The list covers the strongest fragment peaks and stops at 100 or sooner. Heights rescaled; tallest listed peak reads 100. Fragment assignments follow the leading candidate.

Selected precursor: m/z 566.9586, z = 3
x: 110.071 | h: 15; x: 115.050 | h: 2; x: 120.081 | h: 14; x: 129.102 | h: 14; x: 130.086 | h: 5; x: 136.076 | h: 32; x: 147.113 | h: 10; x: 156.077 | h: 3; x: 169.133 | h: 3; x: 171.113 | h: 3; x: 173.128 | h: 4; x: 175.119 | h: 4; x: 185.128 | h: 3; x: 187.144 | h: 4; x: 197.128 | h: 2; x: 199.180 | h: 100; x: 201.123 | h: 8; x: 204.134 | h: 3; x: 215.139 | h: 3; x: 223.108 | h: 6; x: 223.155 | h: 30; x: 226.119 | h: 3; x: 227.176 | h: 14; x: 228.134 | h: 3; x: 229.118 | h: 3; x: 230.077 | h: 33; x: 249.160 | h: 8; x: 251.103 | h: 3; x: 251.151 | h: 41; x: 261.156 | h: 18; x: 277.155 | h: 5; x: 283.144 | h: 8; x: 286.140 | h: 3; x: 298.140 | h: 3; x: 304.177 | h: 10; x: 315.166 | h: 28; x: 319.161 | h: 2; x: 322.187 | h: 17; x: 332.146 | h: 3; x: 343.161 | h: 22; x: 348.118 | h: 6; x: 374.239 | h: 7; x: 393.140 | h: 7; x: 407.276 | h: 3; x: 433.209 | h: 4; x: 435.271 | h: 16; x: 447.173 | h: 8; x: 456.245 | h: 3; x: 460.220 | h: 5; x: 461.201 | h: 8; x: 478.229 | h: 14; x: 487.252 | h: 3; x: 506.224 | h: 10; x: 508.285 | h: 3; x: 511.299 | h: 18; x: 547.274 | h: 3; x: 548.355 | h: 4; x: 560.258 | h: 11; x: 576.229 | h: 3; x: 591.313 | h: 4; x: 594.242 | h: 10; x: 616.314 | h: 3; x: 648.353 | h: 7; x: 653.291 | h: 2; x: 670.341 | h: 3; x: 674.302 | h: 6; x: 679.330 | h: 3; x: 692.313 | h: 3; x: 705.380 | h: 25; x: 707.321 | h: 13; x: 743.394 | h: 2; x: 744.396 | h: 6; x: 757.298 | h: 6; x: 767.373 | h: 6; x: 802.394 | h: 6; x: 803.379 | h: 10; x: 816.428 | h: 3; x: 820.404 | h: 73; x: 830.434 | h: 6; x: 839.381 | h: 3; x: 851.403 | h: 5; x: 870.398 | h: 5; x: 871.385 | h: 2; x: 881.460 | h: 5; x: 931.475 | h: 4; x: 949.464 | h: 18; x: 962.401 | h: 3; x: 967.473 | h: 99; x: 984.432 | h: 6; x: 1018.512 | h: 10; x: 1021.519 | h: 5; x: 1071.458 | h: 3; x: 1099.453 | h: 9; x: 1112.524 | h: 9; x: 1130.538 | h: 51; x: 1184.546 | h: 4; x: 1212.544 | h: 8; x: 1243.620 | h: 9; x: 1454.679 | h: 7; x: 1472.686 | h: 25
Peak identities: y1 (147.113), y2 (261.156), y3 (374.239), y4 (511.299), y5 (648.353), y6 (705.380), y7 (820.404), y8 (967.473), y9 (1130.538), y10 (1243.620), y13 (1472.686), b2 (227.176), b5 (456.245), y1-H2O (129.102), y1-NH3 (130.086), y7-NH3 (803.379), y13-H2O (1454.679), a2 (199.180), int GG (115.050), int IG (171.113), int DL-CO (201.123), int HI-CO (223.155), int IN (228.134), int DL (229.118), int GGD (230.077), int LY-CO (249.160), int HI (251.151), int LY (277.155), int GDL (286.140), int GHH (332.146), int IGGD (343.161), int N[Deamidated]GHH (447.173), immonium H (110.071), immonium F (120.081), immonium Y (136.076)
First choice: LIGGDLYFN[Deamidated]GHHINK
Chance of being right: 99%
Other contenders: nothing close
PTMs: deamidation on N9
Monoisotopic mass: 1697.8526 Da
Bond coverage: 11 of 14
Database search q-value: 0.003
Precursor neutral mass: 1697.854 Da
Residues the ladder does not order: G3-D5

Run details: Digestion protease: trypsin. Spectrometer: Orbitrap Exploris 480.